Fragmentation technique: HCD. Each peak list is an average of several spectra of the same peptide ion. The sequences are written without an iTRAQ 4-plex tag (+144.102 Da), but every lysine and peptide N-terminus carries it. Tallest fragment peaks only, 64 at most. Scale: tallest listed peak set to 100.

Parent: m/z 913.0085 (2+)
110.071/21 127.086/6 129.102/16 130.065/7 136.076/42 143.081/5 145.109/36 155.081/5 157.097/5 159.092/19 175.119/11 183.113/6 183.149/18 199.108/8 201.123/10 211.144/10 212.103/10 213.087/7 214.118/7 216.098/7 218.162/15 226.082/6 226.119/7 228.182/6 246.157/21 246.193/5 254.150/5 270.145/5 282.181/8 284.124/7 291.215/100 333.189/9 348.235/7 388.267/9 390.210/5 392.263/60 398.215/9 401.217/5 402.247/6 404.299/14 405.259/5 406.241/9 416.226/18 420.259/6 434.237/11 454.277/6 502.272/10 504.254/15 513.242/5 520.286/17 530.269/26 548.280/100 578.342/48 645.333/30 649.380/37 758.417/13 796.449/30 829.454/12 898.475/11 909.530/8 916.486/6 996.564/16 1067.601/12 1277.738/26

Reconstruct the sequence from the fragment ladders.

Neutral precursor mass: 1824.002 Da, from m/z 913.0085 at charge 2+.

Starting from water plus a proton (19.018), the y series reads from the C-terminus:
y1 291.215: +272.197 = K(+144.10)
y2 392.263: +101.048 = T
y3 578.342: +186.079 = W
y4 649.380: +71.038 = A
y5 796.449: +147.069 = F
y6 909.530: +113.081 = L/I
y7 996.564: +87.034 = S
y8 1067.601: +71.037 = A
y10 1277.738: +210.137 = a gap, perhaps L/I + P
Remaining mass between the last y ion and MH+: 547.27 = residues left unassigned

b ions: N-terminus first, starting mass one proton (1.007):
b1 246.157: +245.150 = T with the terminal +144.10
b2 333.189: +87.032 = S
b3 434.237: +101.048 = T
b4 548.280: +114.043 = N
b5 645.333: +97.053 = P
b6 758.417: +113.084 = L/I
b7 829.454: +71.037 = A
b8 916.486: +87.032 = S

Peptide match TSTNPIASIFAWTK; calc. mass 1824.003 Da. These steps cannot tell L from I.

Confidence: 99%
Peak labels:
| m/z | ion |
|---|---|
| 145.109 | intact tag |
| 159.092 | immonium W |
| 183.113 | int SI-H2O |
| 183.149 | int PI-CO |
| 201.123 | int SI |
| 211.144 | int PI |
| 212.103 | int NP |
| 216.098 | int TN |
| 218.162 | a1 |
| 246.157 | b1 |
| 282.181 | int PIA |
| 291.215 | y1 |
| 333.189 | b2 |
| 392.263 | y2 |
| 406.241 | a3 |
| 416.226 | b3-H2O |
| 434.237 | b3 |
| 520.286 | a4 |
| 530.269 | b4-H2O |
| 548.280 | b4 |
| 578.342 | y3 |
| 645.333 | b5 |
| 649.380 | y4 |
| 758.417 | b6 |
| 796.449 | y5 |
| 829.454 | b7 |
| 898.475 | b8-H2O |
| 909.530 | y6 |
| 916.486 | b8 |
| 996.564 | y7 |
| 1067.601 | y8 |
| 1277.738 | y10 |